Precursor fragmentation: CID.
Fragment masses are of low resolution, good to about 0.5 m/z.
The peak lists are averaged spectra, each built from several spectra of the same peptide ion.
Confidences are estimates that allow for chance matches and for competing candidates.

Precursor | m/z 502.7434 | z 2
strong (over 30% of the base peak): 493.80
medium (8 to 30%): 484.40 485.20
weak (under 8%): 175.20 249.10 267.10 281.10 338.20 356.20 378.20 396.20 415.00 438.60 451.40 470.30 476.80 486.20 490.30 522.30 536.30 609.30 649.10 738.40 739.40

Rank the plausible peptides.
EHESAIYR (confidence 0.99)

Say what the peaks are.
p-H2O++ 493.80, y6 738.40, b2-H2O 249.10, y5 609.30, y2 338.20, y6 13C 739.40